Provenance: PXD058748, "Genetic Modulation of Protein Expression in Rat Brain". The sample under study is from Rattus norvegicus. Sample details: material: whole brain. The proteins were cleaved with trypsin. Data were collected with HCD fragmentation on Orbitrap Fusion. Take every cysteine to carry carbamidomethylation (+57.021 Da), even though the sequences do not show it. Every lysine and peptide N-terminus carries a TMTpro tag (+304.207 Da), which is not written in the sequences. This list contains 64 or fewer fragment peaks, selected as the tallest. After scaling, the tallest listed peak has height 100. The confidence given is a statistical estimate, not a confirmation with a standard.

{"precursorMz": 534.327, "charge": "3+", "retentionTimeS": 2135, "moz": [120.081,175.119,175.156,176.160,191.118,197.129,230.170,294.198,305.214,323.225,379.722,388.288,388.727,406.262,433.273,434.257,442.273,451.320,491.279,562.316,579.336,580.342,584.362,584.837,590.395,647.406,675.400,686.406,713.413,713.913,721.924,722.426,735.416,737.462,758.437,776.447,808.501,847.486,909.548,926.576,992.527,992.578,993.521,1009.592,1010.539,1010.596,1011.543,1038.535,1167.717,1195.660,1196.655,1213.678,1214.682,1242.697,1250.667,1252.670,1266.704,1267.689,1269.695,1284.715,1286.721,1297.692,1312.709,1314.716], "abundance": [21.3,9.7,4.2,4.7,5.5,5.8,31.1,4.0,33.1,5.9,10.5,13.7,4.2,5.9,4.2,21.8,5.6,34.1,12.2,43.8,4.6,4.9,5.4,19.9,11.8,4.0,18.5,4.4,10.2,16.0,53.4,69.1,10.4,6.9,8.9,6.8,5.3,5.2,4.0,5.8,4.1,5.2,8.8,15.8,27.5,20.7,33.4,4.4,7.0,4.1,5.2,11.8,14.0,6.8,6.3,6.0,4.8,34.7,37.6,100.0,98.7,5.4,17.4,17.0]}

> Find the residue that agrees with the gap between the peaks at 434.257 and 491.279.
The spacing of 57.022 matches glycine (G), whose residue mass is 57.021.

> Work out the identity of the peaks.
451.320 (y1) | 926.576 (y5) | 1167.717 (y8) | 584.362 (y8++) | 434.257 (b1) | 491.279 (b2) | 562.316 (b3) | 675.400 (b4) | 776.447 (b5) | 847.486 (b6) | 590.395 (y2-NH3) | 737.462 (y3-NH3) | 808.501 (y4-NH3) | 909.548 (y5-NH3) | 758.437 (b5-H2O) | 406.262 (a1) | 647.406 (a4) | 120.081 (imm(F)) | 305.214 (intact tag)

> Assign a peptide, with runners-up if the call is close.
* EGALTAFRK | 99%

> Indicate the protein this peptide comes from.
26S proteasome non-ATPase regulatory subunit 6 (Psmd6, Q6PCT9), residues 118 to 126.

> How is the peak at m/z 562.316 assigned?
The peak at m/z 562.316 comes from b3, that is, the first 3 residues (EGA), charge 1+.

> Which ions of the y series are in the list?
y1, y5 and y8.

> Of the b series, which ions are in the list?
b1, b2, b3, b4, b5 and b6.